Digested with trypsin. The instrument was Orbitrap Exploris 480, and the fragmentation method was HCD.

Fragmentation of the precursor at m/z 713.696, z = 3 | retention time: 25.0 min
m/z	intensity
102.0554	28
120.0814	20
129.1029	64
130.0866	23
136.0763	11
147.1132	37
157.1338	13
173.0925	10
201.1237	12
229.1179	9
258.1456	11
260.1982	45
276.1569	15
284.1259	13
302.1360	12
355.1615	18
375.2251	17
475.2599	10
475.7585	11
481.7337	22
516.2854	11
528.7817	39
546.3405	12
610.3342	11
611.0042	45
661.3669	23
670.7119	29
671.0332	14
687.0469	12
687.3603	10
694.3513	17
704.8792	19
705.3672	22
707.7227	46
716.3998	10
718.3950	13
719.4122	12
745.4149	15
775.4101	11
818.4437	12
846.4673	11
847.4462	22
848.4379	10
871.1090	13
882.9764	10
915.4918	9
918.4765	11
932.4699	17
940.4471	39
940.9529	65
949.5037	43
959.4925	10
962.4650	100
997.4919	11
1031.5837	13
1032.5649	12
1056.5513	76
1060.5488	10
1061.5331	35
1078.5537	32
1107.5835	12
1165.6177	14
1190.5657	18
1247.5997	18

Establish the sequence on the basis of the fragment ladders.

Precursor m/z = 713.696, charge = 3+, neutral mass = 2138.066 Da.

y series read C-terminus first; origin at water plus a proton (19.018):
y1 147.1132: +128.0954 = K
y2 260.1982: +113.0850 = L/I
y3 375.2251: +115.0269 = D
y(n) 745.4149: +370.1898 = a gap, left open
y(n) 949.5037: +204.0888 = maybe F + G; order not shown
y(n) 1078.5537: +129.0500 = E
Difference between MH+ and the last y ion: 1060.52 = a gap, left open

b-ion ladder, read starting at the N-terminus, from a single proton (1.007):
b(n) 546.3405: +545.3332 = a gap, left open
b(n) 661.3669: +115.0264 = D
b(n) 718.3950: +57.0281 = G
b(n) 847.4462: +129.0512 = E
b(n) 962.4650: +115.0188 = D
b(n) 1061.5331: +99.0681 = V
b(n) 1190.5657: +129.0326 = E
b(n) 1247.5997: +57.0340 = G

b 1247.5997 plus y 745.4149 differs from the neutral mass plus two protons by 147.07 = F

What the steps support is (545.3332 Da)DGEDVEGF(370.1898 Da)DLK; they leave the rest open. L is written for L/I.

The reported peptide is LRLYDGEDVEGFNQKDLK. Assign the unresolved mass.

545.3332 = LRLY (calculated 545.333)
370.1898 = NQK (calculated 370.196)
The whole peptide comes to 2138.064 Da, against 2138.066 measured.

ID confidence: 0.99
Peaks accounted for: 102.06 = imm. E | 120.08 = imm. F | 129.10 = y1-18 | 130.09 = y1-17 | 136.08 = imm. Y | 147.11 = y1 | 201.12 = int. VE-28 | 229.12 = int. VE | 260.20 = y2 | 375.23 = y3 | 475.26 = y8^2+ | 475.76 = y8^2+ isotope | 481.73 = b8^2+ | 546.34 = b4 | 661.37 = b5 | 718.40 = b6 | 745.41 = y6 | 847.45 = b7 | 940.45 = b16^2+ | 940.95 = b16^2+ isotope | 949.50 = y8 | 962.47 = b8 | 1060.55 = y9-18 | 1061.53 = b9 | 1078.55 = y9 | 1190.57 = b10 | 1247.60 = b11